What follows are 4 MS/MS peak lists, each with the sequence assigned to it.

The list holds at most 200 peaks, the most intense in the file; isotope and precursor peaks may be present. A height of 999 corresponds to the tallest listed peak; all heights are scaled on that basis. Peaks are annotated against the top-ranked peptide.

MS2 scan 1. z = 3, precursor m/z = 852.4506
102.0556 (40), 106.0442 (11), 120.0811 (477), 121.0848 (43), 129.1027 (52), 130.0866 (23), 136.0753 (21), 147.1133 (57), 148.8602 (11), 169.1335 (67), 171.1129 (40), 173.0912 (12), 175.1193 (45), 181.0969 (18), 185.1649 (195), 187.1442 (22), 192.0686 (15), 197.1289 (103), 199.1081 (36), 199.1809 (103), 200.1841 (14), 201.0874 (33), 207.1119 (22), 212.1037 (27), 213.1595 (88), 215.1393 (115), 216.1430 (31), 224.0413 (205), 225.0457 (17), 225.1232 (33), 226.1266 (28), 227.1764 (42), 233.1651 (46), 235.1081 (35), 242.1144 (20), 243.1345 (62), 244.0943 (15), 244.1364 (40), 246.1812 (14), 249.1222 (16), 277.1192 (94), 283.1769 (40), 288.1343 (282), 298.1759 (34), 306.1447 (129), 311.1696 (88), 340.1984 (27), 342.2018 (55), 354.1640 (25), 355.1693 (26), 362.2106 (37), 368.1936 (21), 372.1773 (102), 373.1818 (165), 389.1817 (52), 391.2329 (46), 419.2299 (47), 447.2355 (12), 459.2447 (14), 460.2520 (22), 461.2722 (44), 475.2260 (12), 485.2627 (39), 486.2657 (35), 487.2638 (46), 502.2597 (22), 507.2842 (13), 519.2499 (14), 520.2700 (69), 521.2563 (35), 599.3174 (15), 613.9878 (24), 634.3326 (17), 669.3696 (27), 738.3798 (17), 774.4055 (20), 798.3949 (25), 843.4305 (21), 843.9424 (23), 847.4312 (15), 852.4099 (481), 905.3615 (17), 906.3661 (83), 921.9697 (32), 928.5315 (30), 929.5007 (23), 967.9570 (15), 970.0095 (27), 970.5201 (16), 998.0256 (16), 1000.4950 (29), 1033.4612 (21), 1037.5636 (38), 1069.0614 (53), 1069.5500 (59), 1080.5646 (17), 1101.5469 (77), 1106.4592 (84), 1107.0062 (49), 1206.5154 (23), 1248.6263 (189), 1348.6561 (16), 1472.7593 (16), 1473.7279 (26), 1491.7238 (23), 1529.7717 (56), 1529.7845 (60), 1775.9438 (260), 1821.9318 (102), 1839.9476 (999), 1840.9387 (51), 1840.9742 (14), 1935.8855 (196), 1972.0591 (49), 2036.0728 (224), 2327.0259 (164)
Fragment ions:
- 147.11: y1 +K
- 246.18: y2 +V
- 461.27: y4 +NT
- 669.37: y6 +AH
- 1472.76: y13
- 1529.78: y14 +G
- 1839.95: y18
- 970.01: y19²⁺ +V
- 2036.07: y20 +P
- 1069.06: y21²⁺ +T
- 306.14: b3 +ASF
- 419.23: b4 +I
- 129.10: y1-H2O
- 130.09: y1-NH3
- 1775.94: y18-CH4SO
- 1821.93: y18-H2O
- 1972.06: y20-CH4SO
- 288.13: b3-H2O
- 599.32: b6-H2O
- 391.23: a4
- 212.10: int. PGG
- 298.18: int. TPV
- 311.17: int. VPGG
- 362.21: int. FIT
- 368.19: int. PGGVG
- 120.08: immonium F
- 121.08: immonium F+i
- 1840.94: y18+i
Best hit: ASFITPVPGGVGPMTITM[Oxidation]LAHNTVK - probable; or ASFITPVPGGVGPM[Oxidation]TITMLAHNTVK - outside chance
These differ only in where the modification sits.
Elemental formula: C114H187N29O33S2 | Monoisotopic mass: 2554.3288 Da | Bonds covered: 11 of 24 | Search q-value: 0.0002 | Species: Bacillus subtilis

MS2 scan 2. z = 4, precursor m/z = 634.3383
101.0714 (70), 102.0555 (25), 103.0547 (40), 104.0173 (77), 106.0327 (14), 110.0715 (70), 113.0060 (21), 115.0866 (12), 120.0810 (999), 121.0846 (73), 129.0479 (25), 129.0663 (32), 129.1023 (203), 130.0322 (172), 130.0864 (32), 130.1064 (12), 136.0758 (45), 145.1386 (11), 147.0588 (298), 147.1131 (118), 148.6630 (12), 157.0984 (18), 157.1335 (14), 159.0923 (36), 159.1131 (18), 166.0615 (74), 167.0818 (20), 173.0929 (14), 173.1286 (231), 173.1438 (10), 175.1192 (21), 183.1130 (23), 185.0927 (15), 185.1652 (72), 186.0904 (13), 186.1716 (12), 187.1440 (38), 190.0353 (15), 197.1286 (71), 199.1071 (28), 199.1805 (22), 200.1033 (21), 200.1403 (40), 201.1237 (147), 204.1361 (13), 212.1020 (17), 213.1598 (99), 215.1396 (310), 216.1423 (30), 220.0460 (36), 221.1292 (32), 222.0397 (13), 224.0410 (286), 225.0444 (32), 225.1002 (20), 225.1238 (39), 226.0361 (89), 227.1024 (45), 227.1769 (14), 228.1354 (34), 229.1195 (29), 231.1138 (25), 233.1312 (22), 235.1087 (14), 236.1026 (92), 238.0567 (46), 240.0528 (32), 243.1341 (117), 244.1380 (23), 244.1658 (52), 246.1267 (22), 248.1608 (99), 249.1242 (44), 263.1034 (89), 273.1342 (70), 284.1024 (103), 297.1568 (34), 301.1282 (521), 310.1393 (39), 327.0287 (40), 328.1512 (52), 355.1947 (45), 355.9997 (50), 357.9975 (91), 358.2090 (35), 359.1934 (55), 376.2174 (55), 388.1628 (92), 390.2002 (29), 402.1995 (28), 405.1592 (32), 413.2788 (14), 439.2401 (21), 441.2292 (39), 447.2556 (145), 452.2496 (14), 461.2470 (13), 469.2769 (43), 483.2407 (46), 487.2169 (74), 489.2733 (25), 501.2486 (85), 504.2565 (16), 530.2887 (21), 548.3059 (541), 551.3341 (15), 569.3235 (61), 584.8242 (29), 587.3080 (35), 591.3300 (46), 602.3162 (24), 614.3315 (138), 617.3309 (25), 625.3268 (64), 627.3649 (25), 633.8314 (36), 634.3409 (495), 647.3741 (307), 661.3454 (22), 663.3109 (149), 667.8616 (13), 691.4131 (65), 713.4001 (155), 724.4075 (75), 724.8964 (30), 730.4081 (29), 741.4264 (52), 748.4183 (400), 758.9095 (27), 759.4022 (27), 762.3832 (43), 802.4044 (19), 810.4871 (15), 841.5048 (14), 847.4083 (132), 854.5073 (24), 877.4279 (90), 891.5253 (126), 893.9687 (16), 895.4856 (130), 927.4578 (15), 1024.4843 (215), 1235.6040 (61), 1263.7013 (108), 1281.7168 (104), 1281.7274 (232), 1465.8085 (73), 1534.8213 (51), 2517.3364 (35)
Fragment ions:
- 147.11: y1 +K
- 248.16: y2 +T
- 376.22: y3 +Q
- 447.26: y4 +A
- 548.31: y5 +T
- 647.37: y6 +V
- 748.42: y7 +T
- 895.49: y8 +F
- 301.13: b2 +YH
- 388.16: b3 +S
- 501.25: b4 +L
- 614.33: b5 +I
- 713.40: b6 +V
- 841.50: b7 +K
- 584.82: b10²⁺ +PET
- 1281.72: b11 +L
- 1465.81: b13 +PS
- 489.27: b13³⁺
- 893.97: b15²⁺ +C[+71.0371]F
- 129.10: y1-H2O
- 130.09: y1-NH3
- 358.21: y3-H2O
- 359.19: y3-NH3
- 530.29: y5-H2O
- 730.41: y7-H2O
- 439.24: y8-H2O²⁺
- 1235.60: y11-H2O
- 483.24: b4-H2O
- 1263.70: b11-H2O
- 724.41: b13-H2O²⁺
- 724.90: b13-NH3²⁺
- 273.13: a2
- 634.34: precursor⁴⁺
- 157.10: int. PS-CO
- 167.08: int. PS-H2O
- 173.09: int. TA
- 173.13: int. SL-CO
- 183.11: int. SL-H2O
- 185.09: int. PS
- 185.17: int. IV-CO
- 187.14: int. TL-CO
- 197.13: int. TL-H2O
- 199.11: int. PE-CO
- 199.18: int. LI-CO
- 200.10: int. AQ
- 201.12: int. SL
- 213.16: int. IV
- 215.14: int. TL
- 221.13: int. FT-CO
- 225.10: int. HS
- 227.10: int. PE
- 227.18: int. LI
- 231.11: int. FT-H2O
- 249.12: int. FT
- 310.14: int. PET-H2O
- 328.15: int. PET
- 402.20: int. TAQT
- 413.28: int. SLIV
- 101.07: immonium Q
- 102.06: immonium E
- 110.07: immonium H
- 120.08: immonium F
- 136.08: immonium Y
- 121.08: immonium F+i
- 130.11: y1-H2O+i
- 216.14: int. TL+i
Best hit: YHSLIVKPETLPSC[+71.0371]FTVTAQTK - probable
Species: Bacillus subtilis

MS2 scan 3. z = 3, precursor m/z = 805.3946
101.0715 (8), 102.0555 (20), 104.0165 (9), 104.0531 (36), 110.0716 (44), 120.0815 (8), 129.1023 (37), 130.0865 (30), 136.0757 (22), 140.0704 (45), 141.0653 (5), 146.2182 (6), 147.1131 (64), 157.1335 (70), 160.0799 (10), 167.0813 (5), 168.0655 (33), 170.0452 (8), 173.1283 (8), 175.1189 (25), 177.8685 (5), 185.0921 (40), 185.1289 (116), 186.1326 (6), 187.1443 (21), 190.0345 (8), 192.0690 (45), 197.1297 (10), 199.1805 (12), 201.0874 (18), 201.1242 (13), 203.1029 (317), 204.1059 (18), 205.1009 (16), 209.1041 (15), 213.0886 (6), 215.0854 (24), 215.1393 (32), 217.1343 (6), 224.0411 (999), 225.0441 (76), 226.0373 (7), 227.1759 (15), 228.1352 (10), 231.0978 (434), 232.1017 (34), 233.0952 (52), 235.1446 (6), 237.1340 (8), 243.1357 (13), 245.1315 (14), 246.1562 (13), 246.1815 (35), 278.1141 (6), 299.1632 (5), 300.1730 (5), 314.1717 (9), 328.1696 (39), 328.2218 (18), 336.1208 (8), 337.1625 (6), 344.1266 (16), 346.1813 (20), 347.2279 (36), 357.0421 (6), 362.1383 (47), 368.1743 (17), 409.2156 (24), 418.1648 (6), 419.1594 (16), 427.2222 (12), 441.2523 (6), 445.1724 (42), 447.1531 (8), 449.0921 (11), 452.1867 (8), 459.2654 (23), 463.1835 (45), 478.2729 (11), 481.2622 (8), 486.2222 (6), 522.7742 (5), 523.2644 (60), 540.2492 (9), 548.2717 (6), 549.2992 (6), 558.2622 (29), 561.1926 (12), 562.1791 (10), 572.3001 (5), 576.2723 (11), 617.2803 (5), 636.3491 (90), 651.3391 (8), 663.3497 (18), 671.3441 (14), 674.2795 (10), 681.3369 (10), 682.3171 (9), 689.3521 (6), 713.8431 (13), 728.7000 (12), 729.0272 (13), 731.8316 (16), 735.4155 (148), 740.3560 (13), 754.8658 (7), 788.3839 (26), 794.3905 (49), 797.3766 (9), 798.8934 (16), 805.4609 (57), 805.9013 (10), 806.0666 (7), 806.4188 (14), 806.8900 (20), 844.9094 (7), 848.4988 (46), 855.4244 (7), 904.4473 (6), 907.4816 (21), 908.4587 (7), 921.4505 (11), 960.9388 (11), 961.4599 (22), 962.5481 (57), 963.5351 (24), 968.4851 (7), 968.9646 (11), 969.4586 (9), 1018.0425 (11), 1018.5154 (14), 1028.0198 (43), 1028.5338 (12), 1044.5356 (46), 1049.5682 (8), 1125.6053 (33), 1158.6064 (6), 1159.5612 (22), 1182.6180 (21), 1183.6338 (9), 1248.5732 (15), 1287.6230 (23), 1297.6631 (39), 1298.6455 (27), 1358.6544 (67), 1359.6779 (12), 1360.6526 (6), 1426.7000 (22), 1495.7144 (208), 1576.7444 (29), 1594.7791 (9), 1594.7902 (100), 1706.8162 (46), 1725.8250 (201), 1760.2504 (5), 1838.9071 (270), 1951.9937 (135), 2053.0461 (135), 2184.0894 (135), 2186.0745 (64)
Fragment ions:
- 147.11: y1 +K
- 246.18: y2 +V
- 347.23: y3 +T
- 478.27: y4 +M
- 663.35: y6 +NA
- 794.39: y7 +M
- 907.48: y8 +L
- 1044.54: y9 +H
- 522.77: y9²⁺
- 1159.56: y10 +D
- 1287.62: y11 +Q
- 1358.65: y12 +A
- 1495.71: y13 +H
- 1594.79: y14 +V
- 1725.83: y15 +M
- 1838.91: y16 +L
- 1951.99: y17 +L
- 2053.05: y18 +T
- 2184.09: y19 +M
- 728.70: y19³⁺
- 231.10: b2 +TE
- 362.14: b3 +M
- 463.18: b4 +T
- 576.27: b5 +L
- 689.35: b6 +L
- 968.96: b17²⁺
- 129.10: y1-H2O
- 130.09: y1-NH3
- 1018.52: y18-NH3²⁺
- 213.09: b2-H2O
- 344.13: b3-H2O
- 445.17: b4-H2O
- 558.26: b5-H2O
- 671.34: b6-H2O
- 203.10: a2
- 548.27: a5
- 173.13: int. TV-CO
- 187.14: int. TL-CO
- 197.13: int. TL-H2O
- 199.18: int. LL-CO
- 201.12: int. TV
- 205.10: int. MT-CO
- 209.10: int. HA
- 215.09: int. MT-H2O
- 215.14: int. TL
- 227.18: int. LL
- 233.10: int. MT
- 237.13: int. VH
- 245.13: int. LM
- 328.17: int. MTL-H2O
- 328.22: int. TLL
- 337.16: int. HAQ
- 346.18: int. MTL
- 368.17: int. MVH
- 452.19: int. HAQD
- 459.27: int. MTLL
- 481.26: int. LMVH
- 101.07: immonium Q
- 102.06: immonium E
- 104.05: immonium M
- 110.07: immonium H
- 204.11: a2+i
- 232.10: b2+i
- 969.46: b17²⁺+i
Best hit: TEMTLLMVHAQDHLMNAMTVK - secure
Elemental formula: C102H172N28O31S4 | Monoisotopic mass: 2413.1626 Da | Bonds covered: 18 of 20 | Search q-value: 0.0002 | Species: Bacillus subtilis

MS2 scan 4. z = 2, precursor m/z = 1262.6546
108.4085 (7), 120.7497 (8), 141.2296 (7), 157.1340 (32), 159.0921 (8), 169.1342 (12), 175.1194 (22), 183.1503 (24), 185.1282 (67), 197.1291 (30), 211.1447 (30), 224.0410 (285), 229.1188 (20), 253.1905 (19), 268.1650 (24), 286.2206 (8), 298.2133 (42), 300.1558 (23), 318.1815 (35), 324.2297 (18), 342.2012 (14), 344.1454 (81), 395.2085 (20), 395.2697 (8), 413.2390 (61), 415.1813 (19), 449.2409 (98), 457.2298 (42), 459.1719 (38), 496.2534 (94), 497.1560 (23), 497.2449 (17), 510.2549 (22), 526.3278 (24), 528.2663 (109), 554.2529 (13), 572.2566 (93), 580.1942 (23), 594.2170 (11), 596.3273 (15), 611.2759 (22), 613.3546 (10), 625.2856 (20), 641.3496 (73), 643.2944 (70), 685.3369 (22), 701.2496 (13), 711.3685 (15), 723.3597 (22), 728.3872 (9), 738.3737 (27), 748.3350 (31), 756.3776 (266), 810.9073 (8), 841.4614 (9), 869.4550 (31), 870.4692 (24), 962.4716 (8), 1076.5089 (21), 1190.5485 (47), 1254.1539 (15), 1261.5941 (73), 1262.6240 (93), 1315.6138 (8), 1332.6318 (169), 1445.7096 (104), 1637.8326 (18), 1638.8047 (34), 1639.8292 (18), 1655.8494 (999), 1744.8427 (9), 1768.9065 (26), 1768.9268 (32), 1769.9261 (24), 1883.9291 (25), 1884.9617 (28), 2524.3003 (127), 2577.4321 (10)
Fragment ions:
- 175.12: y1 +R
- 395.21: y3 +GY
- 496.25: y4 +T
- 611.28: y5 +D
- 748.34: y6 +H
- 962.47: y8 +TI
- 1076.51: y10 +GG
- 1190.55: y11 +N
- 1332.63: y13 +AA
- 1445.71: y14 +I
- 723.36: y14²⁺
- 1655.85: y16 +PI
- 1768.93: y17 +I
- 185.13: b2 +AL
- 298.21: b3 +L
- 413.24: b4 +D
- 528.27: b5 +D
- 641.35: b6 +L
- 756.38: b7 +D
- 869.46: b8 +I
- 1315.61: y13-NH3
- 1637.83: y16-H2O
- 1638.80: y16-NH3
- 510.25: b5-H2O
- 738.37: b7-H2O
- 157.13: a2
- 613.35: a6
- 841.46: a8
- 1254.15: precursor-NH3²⁺
- 2524.30: precursor
- 183.15: int. IP-CO
- 211.14: int. IP
- 229.12: int. LD
- 324.23: int. IPI
- 342.20: int. LLD
- 344.15: int. LDD
- 457.23: int. LLDD
- 459.17: int. DDLD
- 1769.93: y17+i
Best hit: ALLDDLDIPIIAANGGTIHDTGYR - secure
Elemental formula: C111H178N30O37 | Monoisotopic mass: 2523.2969 Da | Bonds covered: 17 of 23 | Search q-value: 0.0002 | Species: Bacillus subtilis

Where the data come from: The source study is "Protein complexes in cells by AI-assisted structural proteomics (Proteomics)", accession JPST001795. This sample is of Bacillus subtilis subsp. subtilis str. 168 origin. The proteins were cleaved with trypsin. Instrument of acquisition: Q Exactive.